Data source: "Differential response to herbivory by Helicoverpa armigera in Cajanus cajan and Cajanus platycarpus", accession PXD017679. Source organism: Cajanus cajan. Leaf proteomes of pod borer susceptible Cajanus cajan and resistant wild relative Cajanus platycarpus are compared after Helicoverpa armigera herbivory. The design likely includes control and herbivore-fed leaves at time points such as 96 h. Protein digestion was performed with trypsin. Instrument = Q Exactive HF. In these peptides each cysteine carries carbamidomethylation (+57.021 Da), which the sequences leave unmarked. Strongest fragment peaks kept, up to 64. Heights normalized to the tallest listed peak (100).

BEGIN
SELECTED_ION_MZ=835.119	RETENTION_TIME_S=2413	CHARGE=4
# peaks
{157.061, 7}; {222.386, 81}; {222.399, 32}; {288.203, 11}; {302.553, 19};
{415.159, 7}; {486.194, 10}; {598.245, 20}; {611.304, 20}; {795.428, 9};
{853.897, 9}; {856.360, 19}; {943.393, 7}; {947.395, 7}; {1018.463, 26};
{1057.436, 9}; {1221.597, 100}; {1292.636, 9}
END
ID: IGEHMSGGSSGGSSAGGSQGGGDQAPEAEYEEVKK [60%]
Identified fragments:
y(10)(2+) 611.304
y(6) 795.428
y(16)(2+) 853.897
b(9) 856.360
b(10) 943.393
y(20)(2+) 1018.463
b(12) 1057.436
y(10) 1221.597
y(11) 1292.636